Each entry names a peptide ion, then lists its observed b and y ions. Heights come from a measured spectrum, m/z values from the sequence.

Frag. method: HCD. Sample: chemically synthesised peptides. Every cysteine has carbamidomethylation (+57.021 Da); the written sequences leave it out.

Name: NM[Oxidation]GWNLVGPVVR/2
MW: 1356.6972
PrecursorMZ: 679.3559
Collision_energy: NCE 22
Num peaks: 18
175.1190 80 y1
262.0856 360 b2
274.1874 50 y2
319.1071 100 b3
470.3085 180 y4
505.1864 150 b4
527.3300 999 y5
619.2293 80 b5
622.3344 70 y11^2
626.3984 480 y6
732.3134 170 b6
739.4825 150 y7
831.3818 210 b7
853.5254 290 y8
888.4033 40 b8
1039.6047 60 y9
1096.6262 270 y10
1183.5929 20 b11

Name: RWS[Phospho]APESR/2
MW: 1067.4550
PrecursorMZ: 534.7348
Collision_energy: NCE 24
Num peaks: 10
175.1190 120 y1
262.1510 999 y2
343.1877 290 b2
488.2463 320 y4
510.1861 50 b3
559.2834 589 y5
581.2231 70 b4
726.2818 150 y6
807.3185 490 b6
894.3506 30 b7

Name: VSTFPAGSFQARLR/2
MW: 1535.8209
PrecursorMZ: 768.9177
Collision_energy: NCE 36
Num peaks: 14
175.1190 724 y1
187.1077 187 b2
288.1554 187 b3
288.2030 112 y2
467.7645 37 y8^2
551.8094 999 y10^2
625.3436 312 y11^2
675.8675 150 y12^2
719.3835 300 y13^2
790.4683 37 y6
934.5217 112 y8
1005.5588 137 y9
1102.6116 799 y10
1249.6801 100 y11

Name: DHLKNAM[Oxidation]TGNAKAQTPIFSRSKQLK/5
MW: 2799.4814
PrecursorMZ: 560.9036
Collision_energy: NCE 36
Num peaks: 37
127.0502 20 b2^2
147.1128 430 y1
253.0931 999 b2
260.1969 180 y2
304.6612 20 b5^2
340.1797 40 b6^2
366.1772 240 b3
388.2554 40 y3
401.9118 70 y10^3
413.6974 20 b7^2
456.8945 30 b13^3
492.7320 20 b9^2
494.2722 40 b4
497.2956 80 y8^2
533.2632 20 b15^3
549.7535 70 b10^2
553.8376 40 y9^2
568.3369 20 y15^3
585.2720 90 b11^2
602.3641 490 y10^2
603.3824 110 y5
606.3513 40 y16^3
608.3151 50 b5
625.3584 80 y17^3
649.3195 20 b12^2
652.8879 180 y11^2
659.0410 120 y18^3
679.3522 60 b6
716.9172 60 y12^2
752.4357 170 y13^2
762.3867 20 b21^3
816.4832 60 y14^2
846.5156 30 y7
852.0018 20 y15^2
993.5840 50 y8
1106.6681 20 y9
1203.7208 50 y10

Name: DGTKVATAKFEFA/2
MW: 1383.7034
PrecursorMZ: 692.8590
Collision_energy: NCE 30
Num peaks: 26
173.0557 40 b2
237.1234 609 y2
274.1034 120 b3
366.1660 100 y3
402.1983 200 b4
492.2635 80 y9^2
501.2667 999 b5
510.2797 240 b10^2
513.2344 60 y4
556.3110 270 y10^2
572.3038 300 b6
574.8010 589 b11^2
606.8348 50 y11^2
635.3455 320 y12^2
641.3293 210 y5
648.3351 599 b12^2
673.3515 140 b7
712.3665 170 y6
744.3887 370 b8
813.4141 310 y7
872.4836 210 b9
884.4512 669 y8
983.5197 380 y9
1019.5520 170 b10
1111.6146 60 y10
1148.5946 180 b11

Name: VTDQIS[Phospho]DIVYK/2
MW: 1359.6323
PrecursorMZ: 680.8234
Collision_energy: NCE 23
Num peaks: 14
147.1128 380 y1
201.1234 639 b2
310.1761 609 y2
316.1503 140 b3
409.2445 290 y3
444.2089 420 b4
557.2930 230 b5
580.7654 579 y9^2
631.2892 999 y10^2
637.3555 180 y5
804.3539 779 y6
917.4380 350 y7
952.4023 250 b8
1160.5234 999 y9

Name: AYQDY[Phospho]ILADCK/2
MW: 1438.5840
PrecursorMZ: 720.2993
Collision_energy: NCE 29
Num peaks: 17
147.1128 190 y1
235.1077 340 b2
307.1435 959 y2
363.1663 110 b3
422.1704 599 y3
478.1932 90 b4
493.2075 999 y4
603.2490 360 y9^2
606.2916 659 y5
684.7807 110 y10^2
719.3756 320 y6
721.2229 90 b5
834.3069 90 b6
947.3911 30 b7
962.4053 290 y7
1077.4323 899 y8
1205.4908 40 y9

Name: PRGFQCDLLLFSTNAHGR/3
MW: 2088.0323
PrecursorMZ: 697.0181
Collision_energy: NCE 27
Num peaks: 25
175.1190 120 y1
232.1404 80 y2
369.1993 80 y3
371.6832 80 y7^2
431.1872 360 b7^2
440.2365 80 y4
445.2174 280 y8^2
487.7293 519 b8^2
501.7594 160 y9^2
544.2713 440 b9^2
554.2794 120 y5
558.3015 40 y10^2
586.3096 40 b5
600.8134 280 b10^2
655.3270 200 y6
674.3475 80 b11^2
742.3591 679 y7
861.3672 160 b7
889.4275 999 y8
957.9676 40 b17^2
974.4512 320 b8
1002.5115 480 y9
1087.5353 440 b9
1115.5956 120 y10
1200.6194 240 b10

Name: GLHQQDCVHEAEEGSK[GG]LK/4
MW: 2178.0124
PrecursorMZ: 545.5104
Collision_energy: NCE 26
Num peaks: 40
147.1128 90 y1
171.1128 10 b2
251.6710 20 y3^2
260.1969 200 y2
295.1870 130 y4^2
308.1717 70 b3
323.6978 130 y5^2
340.1616 30 b6^2
388.2191 20 y6^2
402.1770 20 b10^3
420.1769 20 b7^2
425.8560 20 b11^3
436.2303 30 b4
468.8702 90 b12^3
502.3347 230 y3
511.8844 80 b13^3
538.2405 60 b9^2
559.9022 10 b15^3
564.2889 20 b5
581.9371 10 y14^3
589.3668 290 y4
602.7618 130 b10^2
621.3097 40 y10^2
624.6232 20 y15^3
638.2804 310 b11^2
640.6149 40 b16^3
646.3882 350 y5
670.3096 50 y16^3
670.8439 20 y11^2
678.3096 20 b17^3
679.3158 40 b6
702.8017 999 b12^2
708.0043 200 y17^3
750.8592 20 y12^2
767.3230 270 b13^2
775.4308 70 y6
795.8337 240 b14^2
808.3727 10 y13^2
839.3464 100 b7
938.4149 20 b8

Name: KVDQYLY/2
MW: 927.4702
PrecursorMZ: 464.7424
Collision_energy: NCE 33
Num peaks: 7
182.0812 999 y1
228.1707 20 b2
295.1652 90 y2
343.1976 70 b3
471.2562 280 b4
634.3195 400 b5
747.4036 160 b6

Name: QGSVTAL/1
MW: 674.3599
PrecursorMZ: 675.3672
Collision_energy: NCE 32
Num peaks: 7
186.0873 605 b2
203.1390 141 y2
273.1194 999 b3
304.1867 225 y3
372.1878 267 b4
473.2354 183 b5
544.2725 183 b6

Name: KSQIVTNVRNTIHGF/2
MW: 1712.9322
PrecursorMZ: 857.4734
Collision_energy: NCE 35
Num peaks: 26
166.0863 130 y1
216.1343 130 b2
223.1077 160 y2
344.1928 170 b3
360.1666 999 y3
457.2769 170 b4
473.2507 50 y4
556.3453 90 b5
574.2984 130 y5
621.3517 150 b11^2
677.8937 100 b12^2
685.8806 40 y12^2
688.3413 60 y6
746.4232 210 b13^2
774.9339 110 b14^2
793.4259 80 y14^2
844.4424 170 y7
870.5043 90 b8
943.5108 110 y8
1057.5537 210 y9
1140.6484 80 b10
1158.6014 729 y10
1241.6960 120 b11
1257.6698 649 y11
1354.7802 160 b12
1370.7539 270 y12